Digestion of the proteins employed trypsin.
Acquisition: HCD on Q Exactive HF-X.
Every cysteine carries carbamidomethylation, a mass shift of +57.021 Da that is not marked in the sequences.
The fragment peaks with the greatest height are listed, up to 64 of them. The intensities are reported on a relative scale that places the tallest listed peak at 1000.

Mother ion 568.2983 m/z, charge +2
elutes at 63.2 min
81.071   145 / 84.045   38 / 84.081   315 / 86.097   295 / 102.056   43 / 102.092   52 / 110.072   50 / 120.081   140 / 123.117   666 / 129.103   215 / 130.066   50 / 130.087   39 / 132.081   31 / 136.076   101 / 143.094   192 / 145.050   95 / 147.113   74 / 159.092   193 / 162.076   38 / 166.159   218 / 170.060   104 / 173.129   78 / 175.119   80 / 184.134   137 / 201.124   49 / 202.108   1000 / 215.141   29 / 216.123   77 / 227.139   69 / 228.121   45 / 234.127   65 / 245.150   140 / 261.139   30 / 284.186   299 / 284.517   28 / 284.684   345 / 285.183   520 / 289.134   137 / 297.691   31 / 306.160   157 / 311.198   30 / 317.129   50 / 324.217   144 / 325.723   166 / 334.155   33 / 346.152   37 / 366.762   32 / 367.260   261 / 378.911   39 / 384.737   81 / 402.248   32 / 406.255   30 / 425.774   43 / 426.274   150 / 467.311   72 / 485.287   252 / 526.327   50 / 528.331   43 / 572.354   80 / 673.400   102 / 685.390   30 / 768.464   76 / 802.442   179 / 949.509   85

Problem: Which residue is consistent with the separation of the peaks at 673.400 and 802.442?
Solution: With a residue mass of 129.043, glutamate (E) matches the gap of 129.042.

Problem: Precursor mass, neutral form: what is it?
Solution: Using (m/z − 1.00728) × 2, the mass is 1134.582 Da.

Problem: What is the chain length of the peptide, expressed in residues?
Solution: Its length is 10 residues.

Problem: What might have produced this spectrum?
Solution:
#1 WFETGLGAVR: 0.99

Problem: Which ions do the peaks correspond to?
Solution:
y1	175.119
y4	402.248
y6	572.354
y7	673.400
y8	802.442
y9	949.509
b2	334.155
a2	306.160
imm E-18	84.045
imm L/I	86.097
imm E	102.056
imm F	120.081
imm W	159.092